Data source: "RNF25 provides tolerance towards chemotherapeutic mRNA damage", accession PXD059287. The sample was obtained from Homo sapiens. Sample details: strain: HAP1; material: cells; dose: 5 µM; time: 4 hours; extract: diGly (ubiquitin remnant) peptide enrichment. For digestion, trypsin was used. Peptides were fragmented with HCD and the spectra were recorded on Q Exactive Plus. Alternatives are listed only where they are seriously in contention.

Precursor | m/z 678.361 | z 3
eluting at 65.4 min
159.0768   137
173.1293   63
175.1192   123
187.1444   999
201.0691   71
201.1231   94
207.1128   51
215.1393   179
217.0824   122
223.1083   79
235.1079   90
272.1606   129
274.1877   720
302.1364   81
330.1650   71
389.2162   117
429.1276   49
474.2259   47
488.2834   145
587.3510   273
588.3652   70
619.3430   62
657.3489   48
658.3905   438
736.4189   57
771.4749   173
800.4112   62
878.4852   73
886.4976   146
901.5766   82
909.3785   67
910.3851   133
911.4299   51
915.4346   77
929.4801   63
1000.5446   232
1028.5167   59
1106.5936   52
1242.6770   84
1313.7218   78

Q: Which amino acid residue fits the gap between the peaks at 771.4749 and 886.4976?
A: The spacing comes out at 115.0227. That corresponds to aspartate (D), residue mass 115.0269.

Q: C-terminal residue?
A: The residue is arginine (R).

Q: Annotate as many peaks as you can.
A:
| m/z | ion |
|---|---|
| 175.1192 | y1 +R |
| 274.1877 | y2 +V |
| 389.2162 | y3 +D |
| 488.2834 | y4 +V |
| 587.3510 | y5 +V |
| 658.3905 | y6 +A |
| 771.4749 | y7 +L |
| 886.4976 | y8 +D |
| 1000.5446 | y9 +N |
| 1242.6770 | y10 +K[+114.0429] |
| 1313.7218 | y11 +A |
| 159.0768 | b2 +TG |
| 272.1606 | b3 +I |
| 474.2259 | b5 +SD |
| 173.1293 | int. IS-CO |
| 201.1231 | int. IS |
| 302.1364 | int. SDV |

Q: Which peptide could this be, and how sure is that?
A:
1. TGISDVFAK[+114.0429]NDLAVVDVR	0.99

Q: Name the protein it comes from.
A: Nucleolin (NCL, P19338), residues 325 to 342.

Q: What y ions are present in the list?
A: y1, y2, y3, y4, y5, y6, y7, y8, y9, y10 and y11.

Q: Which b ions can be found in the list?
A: b2, b3 and b5.

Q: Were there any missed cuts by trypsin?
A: No missed cleavages.